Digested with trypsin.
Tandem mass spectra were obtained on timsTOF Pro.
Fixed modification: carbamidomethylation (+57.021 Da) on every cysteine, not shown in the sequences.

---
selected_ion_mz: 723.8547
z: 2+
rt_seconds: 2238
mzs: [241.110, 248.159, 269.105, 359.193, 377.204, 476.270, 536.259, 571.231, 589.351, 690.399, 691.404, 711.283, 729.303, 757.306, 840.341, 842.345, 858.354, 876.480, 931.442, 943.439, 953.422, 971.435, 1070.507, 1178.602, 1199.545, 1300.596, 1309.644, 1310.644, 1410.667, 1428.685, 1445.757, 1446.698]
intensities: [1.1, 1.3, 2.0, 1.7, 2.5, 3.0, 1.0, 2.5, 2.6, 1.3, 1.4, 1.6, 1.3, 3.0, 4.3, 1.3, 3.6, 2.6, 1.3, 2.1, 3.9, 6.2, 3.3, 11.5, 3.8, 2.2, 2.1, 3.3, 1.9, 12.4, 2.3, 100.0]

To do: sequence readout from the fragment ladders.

The precursor m/z of 723.8547 at charge 2+ translates to a neutral mass of 1445.695 Da.

y ions: C-terminus first, starting mass water plus a proton (19.018):
y2 248.159: +229.141 = possibly K + T (order not shown)
y3 377.204: +129.045 = E
y4 476.270: +99.066 = V
y5 589.351: +113.081 = L/I
y6 690.399: +101.048 = T
y7 876.480: +186.081 = W
y ion 1178.602: +302.122 = an unassigned stretch
y ion 1309.644: +131.042 = M
MH+ exceeds the last y ion by 137.06, corresponding to H

b series, N-terminal end first, starting from the mass of a proton (1.007):
b2 269.105: +268.098 = possibly H + M (order not shown)
b ion 571.231: +302.126 = an unassigned stretch
b ion 757.306: +186.075 = W
b ion 858.354: +101.048 = T
b ion 971.435: +113.081 = L/I
b ion 1070.507: +99.072 = V
b ion 1199.545: +129.038 = E
b ion 1300.596: +101.051 = T
MH+ less water exceeds the last b ion by 128.10, corresponding to K

Reading, N- to C-terminus: HM[302.126 Da]WTLVETK (unresolved stretches are given as masses). Mass does not tell L from I, so L stands for either.

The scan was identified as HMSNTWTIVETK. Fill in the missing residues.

Gap 302.126 -> SNT (302.123)
The whole peptide comes to 1445.697 Da, against 1445.695 measured.

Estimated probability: 99%
Annotated peaks: 241.110 -> a(2)+ | 248.159 -> y(2)+ | 269.105 -> b(2)+ | 359.193 -> y(3)-H2O+ | 377.204 -> y(3)+ | 476.270 -> y(4)+ | 571.231 -> b(5)+ | 589.351 -> y(5)+ | 690.399 -> y(6)+ | 757.306 -> b(6)+ | 840.341 -> b(7)-H2O+ | 858.354 -> b(7)+ | 876.480 -> y(7)+ | 943.439 -> a(8)+ | 953.422 -> b(8)-H2O+ | 971.435 -> b(8)+ | 1070.507 -> b(9)+ | 1178.602 -> y(10)+ | 1199.545 -> b(10)+ | 1300.596 -> b(11)+ | 1309.644 -> y(11)+ | 1310.644 -> y(11)+ iso1 | 1446.698 -> p+